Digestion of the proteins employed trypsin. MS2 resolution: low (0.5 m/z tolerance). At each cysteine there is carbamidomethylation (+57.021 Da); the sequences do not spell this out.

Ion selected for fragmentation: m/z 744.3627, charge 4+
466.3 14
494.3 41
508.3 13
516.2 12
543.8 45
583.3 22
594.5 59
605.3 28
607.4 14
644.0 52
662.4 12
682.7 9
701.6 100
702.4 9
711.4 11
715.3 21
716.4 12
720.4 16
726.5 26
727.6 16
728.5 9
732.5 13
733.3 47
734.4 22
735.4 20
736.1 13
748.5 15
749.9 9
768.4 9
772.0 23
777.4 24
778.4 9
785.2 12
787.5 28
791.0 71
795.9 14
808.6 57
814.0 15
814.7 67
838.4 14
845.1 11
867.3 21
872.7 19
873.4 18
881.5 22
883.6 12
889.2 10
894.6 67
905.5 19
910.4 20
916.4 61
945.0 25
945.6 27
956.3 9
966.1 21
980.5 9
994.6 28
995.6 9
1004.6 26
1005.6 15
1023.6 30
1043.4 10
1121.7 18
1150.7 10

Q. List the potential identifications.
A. DIFSAAGAPVDWEDVDVTPVKGPDGNFR
Chance of being right: 99%

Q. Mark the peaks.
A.
- b5-H2O, 516.2
- y10++, 543.8
- y11++, 594.5
- b6, 605.3
- y12++, 644.0
- b7, 662.4
- y13++, 701.6
- b8-H2O, 715.3
- b8-H2O iso1, 716.4
- b8, 733.3
- b8 iso1, 734.4
- b15++, 787.5
- y22+++, 791.0
- y15++, 808.6
- y23+++, 814.7
- b16++, 845.1
- y8-NH3 or y16++, 873.4
- b17++, 894.6
- y26+++, 916.4
- b18++, 945.0
- y17++, 966.1
- y18++, 1023.6
- y20++, 1121.7